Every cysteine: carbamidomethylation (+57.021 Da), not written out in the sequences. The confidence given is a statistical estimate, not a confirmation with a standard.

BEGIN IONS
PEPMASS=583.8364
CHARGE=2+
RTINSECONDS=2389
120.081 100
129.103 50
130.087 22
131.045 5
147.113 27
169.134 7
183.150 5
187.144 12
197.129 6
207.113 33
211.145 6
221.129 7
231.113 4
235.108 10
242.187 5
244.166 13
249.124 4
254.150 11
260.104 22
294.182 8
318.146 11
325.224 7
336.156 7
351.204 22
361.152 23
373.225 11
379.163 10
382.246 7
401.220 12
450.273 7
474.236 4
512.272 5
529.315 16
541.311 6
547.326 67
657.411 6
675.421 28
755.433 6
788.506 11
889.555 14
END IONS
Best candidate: [Carbamyl]-SFTIKPVGFK, probability 99%
PTMs: carbamylation on the N-terminus; Chemical formula: C56H87N13O14; Theoretical neutral mass: 1165.6495 Da; Cleavages seen: 9 of 9; Organism: Homo sapiens
Identified fragments: 120.081 = F immonium; 129.103 = y(1)-H2O+; 130.087 = y(1)-NH3+; 131.045 = b(1)+; 147.113 = y(1)+; 169.134 = internal PV-CO; 197.129 = internal PV; 221.129 = internal FT-CO; 231.113 = internal FT-H2O; 242.187 = internal IK; 249.124 = internal FT; 254.150 = internal PVG; 260.104 = b(2)-H2O+; 294.182 = y(2)+; 325.224 = internal KPV; 351.204 = y(3)+; 361.152 = b(3)-H2O+; 379.163 = b(3)+; 382.246 = internal KPVG; 401.220 = internal PVGF; 450.273 = y(4)+; 474.236 = b(4)-H2O+; 547.326 = y(5)+; 675.421 = y(6)+; 788.506 = y(7)+; 889.555 = y(8)+

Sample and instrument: Derived from Homo sapiens. Sample details: clinical group: histologically normal; time: adult; material: platelets; extract: basic reversed-phase peptide fractionation; method: basic reversed-phase fractionation, LTQ Orbitrap Velos; fraction: 16. The digesting enzyme was trypsin. Ion dissociation was performed by HCD.